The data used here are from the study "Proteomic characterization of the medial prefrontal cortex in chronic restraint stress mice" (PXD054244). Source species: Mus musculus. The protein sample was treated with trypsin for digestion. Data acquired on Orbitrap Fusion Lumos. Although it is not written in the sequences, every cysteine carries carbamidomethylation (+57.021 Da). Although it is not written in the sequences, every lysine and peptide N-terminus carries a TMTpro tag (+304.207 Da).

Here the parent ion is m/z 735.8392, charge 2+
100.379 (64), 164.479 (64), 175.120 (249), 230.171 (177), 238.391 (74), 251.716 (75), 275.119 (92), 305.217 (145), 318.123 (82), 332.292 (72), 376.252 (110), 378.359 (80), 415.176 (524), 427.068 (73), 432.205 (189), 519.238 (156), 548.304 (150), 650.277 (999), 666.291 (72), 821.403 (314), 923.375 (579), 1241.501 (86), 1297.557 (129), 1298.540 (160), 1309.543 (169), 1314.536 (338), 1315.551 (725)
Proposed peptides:
1. AGDSADMSPCR (0.99)
PTMs: only the fixed ones | Chemical formula: C51[13C]7H96N16[15N]2O22S2 | Precursor error: +5.1 ppm | Explained intensity: 59% | Bonds covered: 6 of 10 | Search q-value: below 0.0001 | Measured neutral mass: 1469.664 Da
Assigned peaks:
175.120 y(1)
305.217 whole tag
318.123 y(2)-17
376.252 b(1)
415.176 y(3)-17
432.205 y(3)
519.238 y(4)
548.304 b(3)
650.277 y(5)
821.403 b(6)
923.375 y(8)